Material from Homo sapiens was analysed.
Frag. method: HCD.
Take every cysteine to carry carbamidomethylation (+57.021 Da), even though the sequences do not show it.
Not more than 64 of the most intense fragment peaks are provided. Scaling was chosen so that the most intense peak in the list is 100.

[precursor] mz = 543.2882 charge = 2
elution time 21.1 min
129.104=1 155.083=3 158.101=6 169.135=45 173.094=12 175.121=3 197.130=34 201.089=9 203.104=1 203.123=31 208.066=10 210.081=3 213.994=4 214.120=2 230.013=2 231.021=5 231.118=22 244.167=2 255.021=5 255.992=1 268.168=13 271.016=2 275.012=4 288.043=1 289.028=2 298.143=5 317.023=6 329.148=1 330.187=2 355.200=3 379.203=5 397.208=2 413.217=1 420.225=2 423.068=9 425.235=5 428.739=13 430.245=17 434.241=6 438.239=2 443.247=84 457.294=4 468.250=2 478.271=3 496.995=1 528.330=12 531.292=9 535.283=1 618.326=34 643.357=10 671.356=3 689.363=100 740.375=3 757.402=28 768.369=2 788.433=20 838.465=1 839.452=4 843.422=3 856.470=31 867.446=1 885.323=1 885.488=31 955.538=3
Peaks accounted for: int(PV-CO) (169.14) | a2 (173.09) | y1 (175.12) | int(PV) (197.13) | b2 (201.09) | int(PVA) (268.17) | b3 (298.14) | int(PVAS) (355.20) | b4-H2O (379.20) | b4 (397.21) | y4-NH3 (413.22) | y4 (430.25) | y9-H2O++ (434.24) | y9++ (443.25) | b5 (468.25) | y5 (531.29) | y6 (618.33) | y7-H2O (671.36) | y7 (689.36) | y8 (788.43) | y9 (885.49)
Matches: {"AEPVASTPASR": 0.99}
Modified residues: none | Chemical formula: C45H76N14O17 | Explained intensity: 63% | Bond coverage: 7 of 10 | Protein match: Casein kinase I isoform epsilon (CSNK1E, P49674) | Species: Homo sapiens